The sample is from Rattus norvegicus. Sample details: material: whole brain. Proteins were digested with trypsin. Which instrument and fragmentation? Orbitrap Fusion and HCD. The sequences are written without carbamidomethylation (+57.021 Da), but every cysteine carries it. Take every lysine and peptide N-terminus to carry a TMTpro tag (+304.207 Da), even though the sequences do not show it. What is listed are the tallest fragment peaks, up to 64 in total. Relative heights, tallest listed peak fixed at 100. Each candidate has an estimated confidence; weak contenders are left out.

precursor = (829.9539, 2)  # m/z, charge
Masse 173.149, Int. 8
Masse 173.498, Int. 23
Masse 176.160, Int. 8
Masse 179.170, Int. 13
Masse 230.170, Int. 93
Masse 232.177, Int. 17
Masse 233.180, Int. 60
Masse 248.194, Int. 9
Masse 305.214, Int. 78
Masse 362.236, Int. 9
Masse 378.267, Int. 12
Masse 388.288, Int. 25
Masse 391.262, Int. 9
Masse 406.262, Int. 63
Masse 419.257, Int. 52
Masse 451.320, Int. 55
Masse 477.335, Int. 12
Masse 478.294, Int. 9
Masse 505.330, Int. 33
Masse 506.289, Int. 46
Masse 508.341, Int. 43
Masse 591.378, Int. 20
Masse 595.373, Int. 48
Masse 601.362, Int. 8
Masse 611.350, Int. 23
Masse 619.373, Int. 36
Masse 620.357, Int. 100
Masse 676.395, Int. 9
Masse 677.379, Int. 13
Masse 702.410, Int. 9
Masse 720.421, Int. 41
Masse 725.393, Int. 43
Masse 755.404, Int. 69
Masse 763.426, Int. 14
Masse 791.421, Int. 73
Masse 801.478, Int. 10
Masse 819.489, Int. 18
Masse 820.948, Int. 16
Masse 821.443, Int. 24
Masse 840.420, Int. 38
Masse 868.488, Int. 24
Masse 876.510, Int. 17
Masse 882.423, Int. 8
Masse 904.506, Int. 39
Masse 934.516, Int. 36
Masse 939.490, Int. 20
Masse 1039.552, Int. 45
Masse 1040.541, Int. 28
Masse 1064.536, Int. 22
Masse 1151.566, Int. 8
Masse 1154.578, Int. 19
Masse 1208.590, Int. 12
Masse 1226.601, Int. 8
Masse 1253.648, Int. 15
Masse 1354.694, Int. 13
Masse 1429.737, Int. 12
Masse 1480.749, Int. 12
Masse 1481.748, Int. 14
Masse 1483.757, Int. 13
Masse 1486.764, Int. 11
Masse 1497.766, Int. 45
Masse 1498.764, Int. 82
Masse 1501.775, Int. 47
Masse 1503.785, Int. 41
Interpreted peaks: y1 +K at 451.320; y5 at 868.488; y7 +GN at 1039.552; y8 +D at 1154.578; y9 +V at 1253.648; b1 +T at 406.262; b2 +V at 505.330; b3 +D at 620.357; b4 +G at 677.379; b5 +N at 791.421; b9 at 1208.590; y3-CH4SO at 591.378; a1 at 378.267; a2 at 477.335; a5 at 763.426; precursor-H2O++ at 820.948; precursor-NH3++ at 821.443; whole tag at 305.214
Proposed sequence: TVDGNVNGM[Oxidation]K - 0.95
Chemical formula: C57[13C]14H121N15[15N]4O23S; Share of listed intensity explained: 34%; Order taken from the database: V6-M9